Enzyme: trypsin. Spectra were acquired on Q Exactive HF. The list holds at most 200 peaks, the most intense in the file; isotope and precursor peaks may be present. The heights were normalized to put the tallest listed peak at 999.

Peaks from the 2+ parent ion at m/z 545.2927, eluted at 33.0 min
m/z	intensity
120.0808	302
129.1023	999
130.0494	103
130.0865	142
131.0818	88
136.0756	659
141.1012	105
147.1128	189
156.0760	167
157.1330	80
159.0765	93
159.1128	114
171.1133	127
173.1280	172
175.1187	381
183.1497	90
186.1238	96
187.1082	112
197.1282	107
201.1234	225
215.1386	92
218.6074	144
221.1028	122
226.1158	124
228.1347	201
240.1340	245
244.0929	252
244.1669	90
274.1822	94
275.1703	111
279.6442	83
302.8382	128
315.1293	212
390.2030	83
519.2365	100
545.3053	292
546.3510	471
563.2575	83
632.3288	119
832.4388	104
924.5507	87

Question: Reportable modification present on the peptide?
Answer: None to report.

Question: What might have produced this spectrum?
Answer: {"ASVTVIEDGAK": 0.99}

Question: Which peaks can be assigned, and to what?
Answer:
y1-H2O 129.10
y1-NH3 130.09
a2 131.08
y1 147.11
b2 159.08
y2-NH3 201.12
b3-H2O 240.13
DGA internal 244.09
y3 275.17
y4 390.20
y5 519.24
y6 632.33
y8 832.44